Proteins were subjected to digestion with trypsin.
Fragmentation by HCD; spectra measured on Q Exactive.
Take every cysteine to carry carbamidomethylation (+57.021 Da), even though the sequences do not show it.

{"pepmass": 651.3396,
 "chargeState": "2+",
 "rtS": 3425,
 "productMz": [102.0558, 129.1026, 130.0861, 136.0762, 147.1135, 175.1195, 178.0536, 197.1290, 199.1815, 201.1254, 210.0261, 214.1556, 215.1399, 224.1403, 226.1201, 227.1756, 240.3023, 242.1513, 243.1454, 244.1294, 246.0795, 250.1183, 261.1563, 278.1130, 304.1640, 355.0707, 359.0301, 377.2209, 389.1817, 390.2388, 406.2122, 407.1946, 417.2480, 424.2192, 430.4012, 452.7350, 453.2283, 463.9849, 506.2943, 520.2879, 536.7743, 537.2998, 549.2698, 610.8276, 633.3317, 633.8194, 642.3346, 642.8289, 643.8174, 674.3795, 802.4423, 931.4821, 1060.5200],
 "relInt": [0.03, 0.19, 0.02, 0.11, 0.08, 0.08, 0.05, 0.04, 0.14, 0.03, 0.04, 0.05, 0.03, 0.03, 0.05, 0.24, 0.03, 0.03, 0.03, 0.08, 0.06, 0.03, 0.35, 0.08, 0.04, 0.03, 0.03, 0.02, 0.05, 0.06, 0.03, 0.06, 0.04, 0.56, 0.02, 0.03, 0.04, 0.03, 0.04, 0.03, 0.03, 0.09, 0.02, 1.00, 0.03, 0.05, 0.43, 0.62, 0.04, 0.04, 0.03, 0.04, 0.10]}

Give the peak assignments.
102.0558 imm. E, 175.1195 y1, 214.1556 a2, 224.1403 b2-H2O, 242.1513 b2, 304.1640 y2, 417.2480 y3, 642.3346 parent-H2O²⁺, 642.8289 parent-NH3²⁺, 674.3795 y5, 802.4423 y6, 931.4821 y7, 1060.5200 y8

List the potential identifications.
QLEEQEKLER
Posterior probability: 99%
Competing matches: none